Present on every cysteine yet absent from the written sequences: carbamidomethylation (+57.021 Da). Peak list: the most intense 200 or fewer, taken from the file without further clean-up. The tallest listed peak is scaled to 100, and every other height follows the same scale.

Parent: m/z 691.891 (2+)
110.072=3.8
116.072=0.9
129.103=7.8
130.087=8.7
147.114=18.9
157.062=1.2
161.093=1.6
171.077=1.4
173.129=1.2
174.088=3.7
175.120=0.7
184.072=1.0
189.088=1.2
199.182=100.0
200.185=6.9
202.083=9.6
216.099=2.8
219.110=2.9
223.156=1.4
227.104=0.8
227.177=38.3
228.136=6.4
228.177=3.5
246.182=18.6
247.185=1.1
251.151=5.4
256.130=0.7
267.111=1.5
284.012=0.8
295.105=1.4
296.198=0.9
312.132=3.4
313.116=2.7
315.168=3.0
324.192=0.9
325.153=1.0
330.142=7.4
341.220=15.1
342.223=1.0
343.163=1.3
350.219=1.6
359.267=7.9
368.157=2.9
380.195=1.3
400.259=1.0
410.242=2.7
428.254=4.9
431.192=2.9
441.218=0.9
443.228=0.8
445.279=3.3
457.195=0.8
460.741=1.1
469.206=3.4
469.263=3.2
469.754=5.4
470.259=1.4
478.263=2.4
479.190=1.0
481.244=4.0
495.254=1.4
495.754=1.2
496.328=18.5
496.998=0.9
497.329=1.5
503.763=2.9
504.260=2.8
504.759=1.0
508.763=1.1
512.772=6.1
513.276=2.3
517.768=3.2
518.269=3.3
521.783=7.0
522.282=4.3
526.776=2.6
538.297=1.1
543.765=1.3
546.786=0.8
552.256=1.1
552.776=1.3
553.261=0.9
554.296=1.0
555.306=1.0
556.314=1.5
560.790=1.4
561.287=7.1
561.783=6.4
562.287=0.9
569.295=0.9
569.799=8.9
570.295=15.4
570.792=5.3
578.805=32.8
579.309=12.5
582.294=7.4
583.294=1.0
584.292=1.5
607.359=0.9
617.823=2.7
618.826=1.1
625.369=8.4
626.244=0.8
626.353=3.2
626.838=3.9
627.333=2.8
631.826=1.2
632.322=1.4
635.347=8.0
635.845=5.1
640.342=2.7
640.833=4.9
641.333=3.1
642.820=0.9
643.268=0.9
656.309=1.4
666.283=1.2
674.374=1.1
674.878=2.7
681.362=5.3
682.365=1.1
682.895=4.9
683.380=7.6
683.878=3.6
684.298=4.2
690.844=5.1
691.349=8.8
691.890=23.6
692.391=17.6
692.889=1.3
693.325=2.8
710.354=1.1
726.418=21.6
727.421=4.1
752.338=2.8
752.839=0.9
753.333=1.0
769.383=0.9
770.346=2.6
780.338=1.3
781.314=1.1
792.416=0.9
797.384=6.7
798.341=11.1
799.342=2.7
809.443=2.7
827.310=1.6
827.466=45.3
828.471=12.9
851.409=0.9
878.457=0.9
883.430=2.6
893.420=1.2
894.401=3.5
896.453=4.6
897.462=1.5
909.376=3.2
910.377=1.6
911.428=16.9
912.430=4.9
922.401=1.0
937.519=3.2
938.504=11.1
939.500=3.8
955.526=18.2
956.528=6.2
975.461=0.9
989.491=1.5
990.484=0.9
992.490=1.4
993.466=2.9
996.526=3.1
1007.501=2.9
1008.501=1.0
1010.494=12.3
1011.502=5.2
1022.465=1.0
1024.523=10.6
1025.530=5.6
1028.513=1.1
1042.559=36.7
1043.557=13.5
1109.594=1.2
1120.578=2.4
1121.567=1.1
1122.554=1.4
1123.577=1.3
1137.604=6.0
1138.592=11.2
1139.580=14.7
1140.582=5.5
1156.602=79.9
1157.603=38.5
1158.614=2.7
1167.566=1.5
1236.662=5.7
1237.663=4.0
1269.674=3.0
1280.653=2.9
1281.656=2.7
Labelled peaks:
147.114  y1 +K
246.182  y2 +V
359.267  y3 +I
496.328  y4 +H
625.369  y5 +E
726.418  y6 +T
827.466  y7 +T
955.526  y8 +Q
478.263  y8²⁺
1042.559  y9 +S
521.783  y9²⁺
1156.602  y10 +N
578.805  y10²⁺
635.347  y11²⁺ +I
227.177  b2 +LI
341.220  b3 +N
428.254  b4 +S
556.314  b5 +Q
1137.604  b10
1236.662  b11 +V
129.103  y1-H2O
130.087  y1-NH3
607.359  y5-H2O
937.519  y8-H2O
938.504  y8-NH3
469.263  y8-H2O²⁺
469.754  y8-NH3²⁺
512.772  y9-H2O²⁺
1138.592  y10-H2O
1139.580  y10-NH3
569.799  y10-H2O²⁺
570.295  y10-NH3²⁺
626.838  y11-NH3²⁺
324.192  b3-NH3
410.242  b4-H2O
538.297  b5-H2O
1120.578  b10-NH3
560.790  b10-NH3²⁺
199.182  a2
400.259  a4
1109.594  a10
683.380  parent-NH3²⁺
691.890  parent²⁺
174.088  int. NS-CO
184.072  int. NS-H2O
202.083  int. NS
216.099  int. SQ
223.156  int. HI-CO
228.136  int. IN
251.151  int. HI
267.111  int. EH
312.132  int. NSQ-H2O
315.168  int. INS
330.142  int. NSQ
350.219  int. HIV
368.157  int. TEH
380.195  int. EHI
431.192  int. NSQT
443.228  int. INSQ
469.206  int. TTEH
481.244  int. TEHI
110.072  H immonium
200.185  a2 isotope
228.177  b2 isotope
247.185  y2 isotope
342.223  b3 isotope
470.259  y8-NH3²⁺ isotope
497.329  y4 isotope
513.276  y9-H2O²⁺ isotope
522.282  y9²⁺ isotope
570.792  y10-NH3²⁺ isotope
579.309  y10²⁺ isotope
627.333  y11-NH3²⁺ isotope
635.845  y11²⁺ isotope
683.878  parent-NH3²⁺ isotope
692.391  parent²⁺ isotope
692.889  parent²⁺ 2nd isotope
727.421  y6 isotope
828.471  y7 isotope
939.500  y8-NH3 isotope
956.528  y8 isotope
1043.557  y9 isotope
1140.582  y10-NH3 isotope
1157.603  y10 isotope
1158.614  y10 2nd isotope
1237.663  b11 isotope
Proposed sequence: LINSQTTEHIVK (99%)
Modified residues: none
Calculated mass: 1381.7565 Da
Backbone bonds with an ion: 11 of 11
Organism: Homo sapiens

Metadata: Taxon: Homo sapiens. Fragmentation | HCD.